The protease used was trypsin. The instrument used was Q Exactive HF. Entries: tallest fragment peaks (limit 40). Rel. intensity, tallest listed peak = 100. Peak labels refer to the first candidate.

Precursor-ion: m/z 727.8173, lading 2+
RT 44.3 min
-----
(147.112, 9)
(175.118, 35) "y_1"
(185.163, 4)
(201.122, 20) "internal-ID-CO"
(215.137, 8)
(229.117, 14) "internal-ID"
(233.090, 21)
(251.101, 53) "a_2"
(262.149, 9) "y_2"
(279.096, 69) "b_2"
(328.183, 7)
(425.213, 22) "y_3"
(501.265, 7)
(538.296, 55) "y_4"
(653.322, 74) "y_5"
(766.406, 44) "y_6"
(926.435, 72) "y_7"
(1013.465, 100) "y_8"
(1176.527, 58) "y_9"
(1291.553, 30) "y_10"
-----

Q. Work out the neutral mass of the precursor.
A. The calculation (m/z − 1.00728) × 2 returns 1453.620 Da.

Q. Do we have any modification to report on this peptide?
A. Yes, list carbamidomethylation on C5.

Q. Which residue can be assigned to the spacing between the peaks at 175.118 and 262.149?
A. The residue matching the gap of 87.031 is serine (S), residue mass 87.032.

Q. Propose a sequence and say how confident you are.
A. YDYSC[+57.0215]IDLYSR
Reliability: 0.99
Lower-ranked matches: n/a

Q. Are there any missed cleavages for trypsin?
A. None present.

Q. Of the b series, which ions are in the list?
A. b2.

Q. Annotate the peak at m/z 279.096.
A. m/z 279.096 is due to b_2, that is, the first 2 residues (YD), charge 1+.

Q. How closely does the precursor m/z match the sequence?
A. theoretical_mz=727.8165; error=+1.1 ppm.